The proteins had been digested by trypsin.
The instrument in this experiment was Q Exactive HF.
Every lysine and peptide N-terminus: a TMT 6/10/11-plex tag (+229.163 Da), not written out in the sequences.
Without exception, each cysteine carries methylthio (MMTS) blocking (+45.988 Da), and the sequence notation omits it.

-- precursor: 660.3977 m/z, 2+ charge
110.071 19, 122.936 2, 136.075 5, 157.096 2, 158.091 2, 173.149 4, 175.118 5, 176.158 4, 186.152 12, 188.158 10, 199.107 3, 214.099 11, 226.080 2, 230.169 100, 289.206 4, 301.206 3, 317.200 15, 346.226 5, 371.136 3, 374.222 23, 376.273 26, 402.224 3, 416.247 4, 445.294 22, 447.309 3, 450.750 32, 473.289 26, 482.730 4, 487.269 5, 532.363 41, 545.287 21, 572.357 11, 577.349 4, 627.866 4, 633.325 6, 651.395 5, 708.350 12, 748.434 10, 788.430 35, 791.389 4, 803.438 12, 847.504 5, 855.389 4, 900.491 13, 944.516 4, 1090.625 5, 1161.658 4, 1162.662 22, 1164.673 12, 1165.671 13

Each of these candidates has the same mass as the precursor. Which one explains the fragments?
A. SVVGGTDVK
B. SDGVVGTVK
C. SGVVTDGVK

Candidate C. Matched b and y fragment ions: 5 for A, 3 for B and 10 for C.

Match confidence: near certain
Explained peaks:
mz,ion
376.273,y1
532.363,y3
748.434,y5
847.504,y6
317.200,b1
374.222,b2
473.289,b3
572.357,b4
788.430,b6
944.516,b8
289.206,a1
346.226,a2
445.294,a3
651.395,p-H2O++
230.169,cleaved tag